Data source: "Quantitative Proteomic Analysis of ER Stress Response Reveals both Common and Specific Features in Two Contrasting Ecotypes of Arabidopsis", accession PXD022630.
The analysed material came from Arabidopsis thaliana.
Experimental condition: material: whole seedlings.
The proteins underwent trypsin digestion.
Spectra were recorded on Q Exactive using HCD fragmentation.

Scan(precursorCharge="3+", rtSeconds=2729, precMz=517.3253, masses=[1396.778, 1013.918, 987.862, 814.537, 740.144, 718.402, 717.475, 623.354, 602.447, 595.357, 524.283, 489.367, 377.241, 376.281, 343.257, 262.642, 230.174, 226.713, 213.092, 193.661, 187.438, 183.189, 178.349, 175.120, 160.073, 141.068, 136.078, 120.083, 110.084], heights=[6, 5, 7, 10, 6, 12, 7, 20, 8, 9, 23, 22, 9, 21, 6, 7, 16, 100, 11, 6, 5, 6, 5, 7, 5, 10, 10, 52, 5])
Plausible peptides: {"[TMT6plex]-FM[Oxidation]VIPDILK[TMT6plex]": "secure, 99%"}
PTMs: a TMT 6/10/11-plex tag on the N-terminus, oxidation on M2 and a TMT 6/10/11-plex tag on K9 | Chemical formula: C68[13C]8H126N12[15N]2O17S | Theoretical neutral mass: 1548.9355 Da | Intensity explained: 50% | Measured neutral mass: 1548.954 Da | Stretches of unproven order: none
Interpreted peaks: 376.281 is y1 +K[TMT6plex], 489.367 is y2 +L, 602.447 is y3 +I, 717.475 is y4 +D, 814.537 is y5 +P, 377.241 is b1 +[TMT6plex]-F, 524.283 is b2 +M[Oxidation], 623.354 is b3 +V, 595.357 is a3, 213.092 is internal PD, 120.083 is immonium F, 230.174 is cleaved tag